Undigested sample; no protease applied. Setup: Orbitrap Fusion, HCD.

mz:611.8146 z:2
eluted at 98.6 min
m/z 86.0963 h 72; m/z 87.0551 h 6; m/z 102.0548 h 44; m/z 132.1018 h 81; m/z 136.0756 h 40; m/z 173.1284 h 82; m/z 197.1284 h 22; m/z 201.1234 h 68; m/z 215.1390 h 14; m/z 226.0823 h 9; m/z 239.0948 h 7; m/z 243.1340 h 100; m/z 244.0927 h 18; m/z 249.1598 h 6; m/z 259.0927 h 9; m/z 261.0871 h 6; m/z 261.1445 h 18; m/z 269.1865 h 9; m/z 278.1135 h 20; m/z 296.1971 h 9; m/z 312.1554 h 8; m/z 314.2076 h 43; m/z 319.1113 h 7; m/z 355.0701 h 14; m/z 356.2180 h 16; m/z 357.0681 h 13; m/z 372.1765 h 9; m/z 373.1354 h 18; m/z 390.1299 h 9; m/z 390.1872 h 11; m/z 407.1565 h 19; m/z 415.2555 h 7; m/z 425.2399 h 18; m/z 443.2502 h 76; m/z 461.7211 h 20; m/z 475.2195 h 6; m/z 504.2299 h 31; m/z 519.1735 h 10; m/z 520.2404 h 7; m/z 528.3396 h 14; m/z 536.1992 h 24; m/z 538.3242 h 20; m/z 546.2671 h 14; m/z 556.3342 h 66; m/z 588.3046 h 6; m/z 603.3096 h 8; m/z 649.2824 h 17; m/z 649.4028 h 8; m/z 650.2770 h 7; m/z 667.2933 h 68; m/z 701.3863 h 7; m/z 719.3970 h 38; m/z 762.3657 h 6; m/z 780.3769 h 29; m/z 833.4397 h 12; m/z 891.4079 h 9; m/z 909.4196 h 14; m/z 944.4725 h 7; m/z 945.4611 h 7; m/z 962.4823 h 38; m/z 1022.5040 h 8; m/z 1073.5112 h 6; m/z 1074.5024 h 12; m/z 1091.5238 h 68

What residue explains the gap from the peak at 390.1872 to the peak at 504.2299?
The residue matching the gap of 114.0427 is asparagine (N), residue mass 114.0429.

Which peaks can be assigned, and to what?
y1 +L	132.1018
y2 +E	261.1445
y3 +E	390.1872
y4 +N	504.2299
y5 +Y	667.2933
y6 +I	780.3769
y7 +E	909.4196
y8 +L	1022.5040
b2 +SL	201.1234
b3 +L	314.2076
b4 +E	443.2502
b5 +I	556.3342
b6 +Y	719.3970
b7 +N	833.4397
b8 +E	962.4823
b9 +E	1091.5238
y2-H2O	243.1340
y3-H2O	372.1765
y5-H2O	649.2824
y6-H2O	762.3657
y7-H2O	891.4079
b3-H2O	296.1971
b4-H2O	425.2399
b5-H2O	538.3242
b6-H2O	701.3863
b8-H2O	944.4725
b8-NH3	945.4611
b9-H2O	1073.5112
b9-NH3	1074.5024
a2	173.1284
a4	415.2555
a5	528.3396
int. NE-H2O	226.0823
int. NE	244.0927
int. EE	259.0927
int. YN	278.1135
int. LLE	356.2180
int. NEE	373.1354
int. YNE	407.1565
int. EIYN	520.2404
int. YNEE	536.1992
imm(L/I)	86.0963
imm(N)	87.0551
imm(E)	102.0548
imm(Y)	136.0756

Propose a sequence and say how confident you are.
* SLLEIYNEEL (prob. 99%)

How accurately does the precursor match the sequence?
Against the calculated m/z of 611.8137, the error is +1.4 ppm.

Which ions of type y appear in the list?
y1, y2, y3, y4, y5, y6, y7 and y8.